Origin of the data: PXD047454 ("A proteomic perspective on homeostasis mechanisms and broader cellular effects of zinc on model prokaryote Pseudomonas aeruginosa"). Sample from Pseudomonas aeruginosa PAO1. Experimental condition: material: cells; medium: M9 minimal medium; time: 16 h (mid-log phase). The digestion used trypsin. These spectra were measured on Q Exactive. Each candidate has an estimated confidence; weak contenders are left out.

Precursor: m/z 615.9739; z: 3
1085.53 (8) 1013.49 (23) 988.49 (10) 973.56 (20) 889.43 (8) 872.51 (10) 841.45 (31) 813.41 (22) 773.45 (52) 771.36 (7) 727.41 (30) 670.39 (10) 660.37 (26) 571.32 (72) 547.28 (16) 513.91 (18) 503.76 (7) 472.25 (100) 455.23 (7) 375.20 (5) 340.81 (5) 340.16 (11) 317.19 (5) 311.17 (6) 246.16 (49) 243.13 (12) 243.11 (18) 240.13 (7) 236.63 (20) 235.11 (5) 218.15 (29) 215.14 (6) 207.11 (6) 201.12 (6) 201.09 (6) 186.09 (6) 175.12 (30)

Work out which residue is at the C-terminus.
Arginine, i.e. R.

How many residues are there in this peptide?
It contains 17 residues.

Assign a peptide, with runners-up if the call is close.
EKNQAEAYANGVVPEAR (prob. 99%)

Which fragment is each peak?
- y1, 175.12
- int(AN), 186.09
- int(AE), 201.09
- int(AY-CO), 207.11
- int(AY), 235.11
- y4²⁺, 236.63
- b2-H2O, 240.13
- int(NQ), 243.11
- y2, 246.16
- y3, 375.20
- y4-NH3, 455.23
- y4, 472.25
- y5, 571.32
- y6, 670.39
- y7, 727.41
- b7, 771.36
- y8, 841.45
Probably mixed in: AGQTVLITEAAR [z=2] - y3 317.19, y5 547.28, y6 660.37, y7 773.45, y8 872.51, y9 973.56